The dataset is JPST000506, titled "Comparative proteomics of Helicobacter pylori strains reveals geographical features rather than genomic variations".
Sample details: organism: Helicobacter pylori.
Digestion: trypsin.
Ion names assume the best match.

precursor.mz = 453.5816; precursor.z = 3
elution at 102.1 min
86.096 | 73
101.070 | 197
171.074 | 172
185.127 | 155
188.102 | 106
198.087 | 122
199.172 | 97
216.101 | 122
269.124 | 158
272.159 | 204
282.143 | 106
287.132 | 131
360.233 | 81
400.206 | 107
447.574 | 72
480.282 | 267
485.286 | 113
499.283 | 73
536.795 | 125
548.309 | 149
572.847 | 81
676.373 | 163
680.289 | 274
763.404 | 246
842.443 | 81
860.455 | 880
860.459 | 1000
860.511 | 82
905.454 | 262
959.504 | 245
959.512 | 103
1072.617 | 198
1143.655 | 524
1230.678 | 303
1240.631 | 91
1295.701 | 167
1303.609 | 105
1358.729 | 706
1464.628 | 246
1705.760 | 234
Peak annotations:
  860.459 y9
  1358.729 prec
  1143.655 y12
  1230.678 y13
  763.404 y8
  272.159 internal SAI
  1072.617 y11
  101.070 a1
  676.373 y7
  269.124 b3-H2O
  185.127 internal AI
  548.309 y5
  287.132 b3
  216.101 b2
  198.087 b2-H2O
  188.102 a2
  959.512 y10
  842.443 y9-H2O
  360.233 y3
  86.096 imm. L/I
  499.283 b5
  447.574 prec-H2O^3+
Rank 1: [Carbamidomethyl]-ASAIVPSGASTGKR
Reliability: more likely than not